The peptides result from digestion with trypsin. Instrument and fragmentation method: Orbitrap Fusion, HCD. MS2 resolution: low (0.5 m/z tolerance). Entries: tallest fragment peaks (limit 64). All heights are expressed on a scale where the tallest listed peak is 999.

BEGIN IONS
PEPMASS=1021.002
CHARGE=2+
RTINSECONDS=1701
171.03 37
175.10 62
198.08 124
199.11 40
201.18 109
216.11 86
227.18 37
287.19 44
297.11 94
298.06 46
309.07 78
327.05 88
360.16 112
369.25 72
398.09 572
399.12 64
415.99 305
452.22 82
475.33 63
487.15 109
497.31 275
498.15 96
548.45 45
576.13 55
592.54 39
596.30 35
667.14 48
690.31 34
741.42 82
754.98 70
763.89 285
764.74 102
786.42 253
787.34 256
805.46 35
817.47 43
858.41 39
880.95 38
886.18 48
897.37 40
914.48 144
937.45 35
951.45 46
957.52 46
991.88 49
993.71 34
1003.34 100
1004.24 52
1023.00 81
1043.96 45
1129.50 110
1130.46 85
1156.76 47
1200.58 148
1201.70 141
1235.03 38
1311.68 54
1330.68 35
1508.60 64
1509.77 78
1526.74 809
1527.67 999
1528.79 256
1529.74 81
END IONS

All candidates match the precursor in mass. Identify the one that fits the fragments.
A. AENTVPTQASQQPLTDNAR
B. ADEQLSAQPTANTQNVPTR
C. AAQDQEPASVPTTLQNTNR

Choose A, AENTVPTQASQQPLTDNAR.

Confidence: 0.99
Identified fragments: 175.10 [y1], 201.18 [b2], 287.19 [a3], 297.11 [b3-H2O], 360.16 [y3], 398.09 [b4-H2O], 415.99 [b4], 475.33 [y4], 487.15 [a5], 497.31 [b5-H2O], 576.13 [y5], 754.98 [y14-H2O++], 763.89 [y14++], 786.42 [y7], 897.37 [y8-NH3], 914.48 [y8], 1129.50 [y10], 1130.46 [y10 isotope], 1200.58 [y11], 1201.70 [y11 isotope], 1311.68 [y12-NH3], 1509.77 [y14-NH3], 1526.74 [y14]